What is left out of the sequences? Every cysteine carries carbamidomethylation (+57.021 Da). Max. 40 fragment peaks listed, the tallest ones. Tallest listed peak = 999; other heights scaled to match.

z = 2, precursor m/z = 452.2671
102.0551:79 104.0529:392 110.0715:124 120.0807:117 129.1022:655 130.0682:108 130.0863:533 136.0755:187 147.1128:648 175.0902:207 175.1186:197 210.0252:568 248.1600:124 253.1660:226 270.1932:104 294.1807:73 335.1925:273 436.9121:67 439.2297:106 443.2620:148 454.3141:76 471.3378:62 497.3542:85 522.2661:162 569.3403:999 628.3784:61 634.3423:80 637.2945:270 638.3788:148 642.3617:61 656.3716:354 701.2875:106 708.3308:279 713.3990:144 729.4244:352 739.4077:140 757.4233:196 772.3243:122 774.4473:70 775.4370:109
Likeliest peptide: IRIADSTK - 99%
Precursor error: +1.2 ppm
Matched intensity: 56%
Backbone bonds with an ion: 5 of 7
Protein: Titin (Ttn, A2ASS6)
Location: 28962-28969
Protein's organism: Mus musculus
Stretches of unproven order: I1-R2, I3-A4
Fragment matches:
ion	m/z
y(1)-H2O	129.10
y(1)-NH3	130.09
y(1)	147.11
y(2)	248.16
b(2)-NH3	253.17
b(2)	270.19
y(3)	335.19
prec-H2O++	443.26
b(4)	454.31
b(5)	569.34
a(6)	628.38
y(6)	634.34
b(6)	656.37
a(7)	729.42
b(7)-H2O	739.41
b(7)	757.42

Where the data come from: In terms of species, the sample is from Mus musculus. Conditions of this sample: strain: PWK/PhJ; material: heart. The sample was digested using trypsin. Acquired on Orbitrap Exploris 480 with HCD.